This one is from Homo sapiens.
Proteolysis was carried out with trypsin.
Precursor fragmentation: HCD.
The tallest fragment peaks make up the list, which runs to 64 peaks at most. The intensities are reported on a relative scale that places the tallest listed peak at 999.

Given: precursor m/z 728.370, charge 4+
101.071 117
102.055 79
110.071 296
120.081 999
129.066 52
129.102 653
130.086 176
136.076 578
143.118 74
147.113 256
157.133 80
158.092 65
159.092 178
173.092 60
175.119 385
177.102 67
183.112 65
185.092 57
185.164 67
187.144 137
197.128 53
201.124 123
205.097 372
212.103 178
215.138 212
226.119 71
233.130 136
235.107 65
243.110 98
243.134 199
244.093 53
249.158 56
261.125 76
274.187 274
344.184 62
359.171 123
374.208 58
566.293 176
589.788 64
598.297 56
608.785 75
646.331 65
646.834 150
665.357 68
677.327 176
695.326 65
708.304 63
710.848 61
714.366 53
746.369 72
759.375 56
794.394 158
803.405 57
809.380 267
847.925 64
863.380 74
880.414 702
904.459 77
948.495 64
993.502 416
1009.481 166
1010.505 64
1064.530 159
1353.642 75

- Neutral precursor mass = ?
  2909.451 Da. Working: subtract the proton mass 1.00728 from the m/z, then multiply by 4.

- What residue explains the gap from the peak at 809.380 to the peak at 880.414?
  Spacing 71.034 -> alanine (A), residue mass 71.037.

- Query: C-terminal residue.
  R (arginine).

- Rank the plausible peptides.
  KPM[Oxidation]GPAHWEKIEAINQAIANEYEVR, confident

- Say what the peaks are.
  y1 at 175.12; y2 at 274.19; y4 at 566.29; y5 at 695.33; y6 at 809.38; y7 at 880.41; y8 at 993.50; y9 at 1064.53; b6 at 598.30; b10++ at 589.79; b11++ at 646.33; b12++ at 710.85; b13++ at 746.37; y1-NH3 at 158.09; y5-H2O at 677.33; y7-NH3 at 863.38; b7-H2O++ at 359.17; b14-NH3++ at 794.39; int(IE-CO) at 215.14; int(GPA) at 226.12; int(IE) at 243.13; int(NE) at 244.09; immonium Q at 101.07; immonium E at 102.06; immonium H at 110.07; immonium Y at 136.08; immonium W at 159.09

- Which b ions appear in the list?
  b6, b10, b11, b12 and b13.

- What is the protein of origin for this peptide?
  Protein FAM98A (FAM98A, Q8NCA5), residues 194 to 218.

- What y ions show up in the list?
  y1, y2, y4, y5, y6, y7, y8 and y9.